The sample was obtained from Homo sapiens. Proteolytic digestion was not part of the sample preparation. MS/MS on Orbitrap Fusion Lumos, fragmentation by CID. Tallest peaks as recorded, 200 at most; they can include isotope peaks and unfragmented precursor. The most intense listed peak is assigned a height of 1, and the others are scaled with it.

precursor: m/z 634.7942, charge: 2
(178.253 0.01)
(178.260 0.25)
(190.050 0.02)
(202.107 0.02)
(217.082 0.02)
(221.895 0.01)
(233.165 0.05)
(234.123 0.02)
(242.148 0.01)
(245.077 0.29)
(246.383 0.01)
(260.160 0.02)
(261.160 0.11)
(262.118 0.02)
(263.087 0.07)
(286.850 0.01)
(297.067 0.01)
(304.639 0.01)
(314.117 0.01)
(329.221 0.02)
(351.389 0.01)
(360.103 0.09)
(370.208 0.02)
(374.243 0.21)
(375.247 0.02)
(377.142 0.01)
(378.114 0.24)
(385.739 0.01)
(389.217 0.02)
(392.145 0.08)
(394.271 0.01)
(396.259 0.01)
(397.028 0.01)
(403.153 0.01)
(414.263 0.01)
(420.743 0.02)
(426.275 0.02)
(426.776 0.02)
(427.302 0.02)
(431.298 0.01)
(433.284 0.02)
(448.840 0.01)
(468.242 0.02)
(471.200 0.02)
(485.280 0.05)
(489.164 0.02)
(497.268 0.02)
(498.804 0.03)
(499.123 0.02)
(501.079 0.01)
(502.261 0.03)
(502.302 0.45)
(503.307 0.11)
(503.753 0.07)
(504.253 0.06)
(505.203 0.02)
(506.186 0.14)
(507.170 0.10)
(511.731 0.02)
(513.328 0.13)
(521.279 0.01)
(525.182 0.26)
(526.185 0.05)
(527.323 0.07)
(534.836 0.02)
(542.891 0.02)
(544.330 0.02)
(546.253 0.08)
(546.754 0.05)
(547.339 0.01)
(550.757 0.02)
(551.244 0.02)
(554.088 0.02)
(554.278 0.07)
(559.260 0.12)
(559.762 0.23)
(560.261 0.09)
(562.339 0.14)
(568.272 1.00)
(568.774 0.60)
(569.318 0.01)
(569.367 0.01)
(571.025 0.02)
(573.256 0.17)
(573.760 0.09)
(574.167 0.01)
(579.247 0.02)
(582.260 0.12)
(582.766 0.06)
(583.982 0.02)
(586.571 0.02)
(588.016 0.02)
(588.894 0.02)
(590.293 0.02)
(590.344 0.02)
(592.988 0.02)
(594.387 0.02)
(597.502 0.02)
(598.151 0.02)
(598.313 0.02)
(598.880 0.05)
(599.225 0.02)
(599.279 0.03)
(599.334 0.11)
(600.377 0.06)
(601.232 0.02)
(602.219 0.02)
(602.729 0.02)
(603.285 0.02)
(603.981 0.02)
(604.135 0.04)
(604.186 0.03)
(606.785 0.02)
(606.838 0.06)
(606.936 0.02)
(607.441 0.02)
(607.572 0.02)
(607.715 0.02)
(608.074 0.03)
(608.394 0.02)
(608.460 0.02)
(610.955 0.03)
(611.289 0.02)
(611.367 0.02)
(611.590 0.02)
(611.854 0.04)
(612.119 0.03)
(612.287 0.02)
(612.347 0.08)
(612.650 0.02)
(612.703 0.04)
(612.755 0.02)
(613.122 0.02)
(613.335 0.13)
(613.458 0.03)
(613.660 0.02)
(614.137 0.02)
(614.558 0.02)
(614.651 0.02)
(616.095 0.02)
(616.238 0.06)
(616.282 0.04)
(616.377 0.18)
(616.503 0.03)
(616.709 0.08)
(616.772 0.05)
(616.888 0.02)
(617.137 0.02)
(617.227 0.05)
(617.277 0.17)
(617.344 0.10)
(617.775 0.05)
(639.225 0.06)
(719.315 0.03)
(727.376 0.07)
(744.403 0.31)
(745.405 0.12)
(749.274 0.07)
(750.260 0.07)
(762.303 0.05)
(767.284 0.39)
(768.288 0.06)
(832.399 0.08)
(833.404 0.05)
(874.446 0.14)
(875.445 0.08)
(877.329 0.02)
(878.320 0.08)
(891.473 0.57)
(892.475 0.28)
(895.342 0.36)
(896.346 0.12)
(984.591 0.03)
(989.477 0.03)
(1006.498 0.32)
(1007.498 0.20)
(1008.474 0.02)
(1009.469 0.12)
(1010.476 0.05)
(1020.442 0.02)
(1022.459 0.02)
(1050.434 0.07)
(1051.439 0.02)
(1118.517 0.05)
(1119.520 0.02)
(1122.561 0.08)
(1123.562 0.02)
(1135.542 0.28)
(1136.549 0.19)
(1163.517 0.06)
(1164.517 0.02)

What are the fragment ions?
b7 (891.47), b4 (502.30), y6 (767.28), y7 (895.34), b8 (1006.50), b6 (744.40), y2-18 (245.08), b7 13C (892.48), b9 (1135.54), y4 (525.18), y3 (378.11), b3 (374.24), b8 13C (1007.50), b9 13C (1136.55), int NFDE (506.19), b7-17 (874.45), b5-17 (613.34), y7 13C (896.35), b6 13C (745.41), b2 (261.16), b4 13C (503.31), y4-18 (507.17), y3-18 (360.10), b7-17 13C (875.45), y7-17 (878.32), b5-18 (612.35), int FDE (392.15), y6-17 (750.26), b6-17 (727.38), y6-18 (749.27), y2 (263.09), y6 13C (768.29), y5 (639.23), y4 13C (526.19), b9-17 (1118.52), b4-17 (485.28), a2 (233.17), b8-17 (989.48), int NF (262.12), y7-18 (877.33), int LQQ (370.21), int QNFD (505.20), b3 13C (375.25), b9-17 13C (1119.52), int NF-28 (234.12), int NFD (377.14), int LQ (242.15)

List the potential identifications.
FLLQQNFDED (0.99)

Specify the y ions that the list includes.
y2, y3, y4, y5, y6 and y7.

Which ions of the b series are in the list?
b2, b3, b4, b6, b7, b8 and b9.

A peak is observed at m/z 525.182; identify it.
Ion: y4. m/z: 525.182. Corresponds to the last 4 residues (FDED), charge 1+.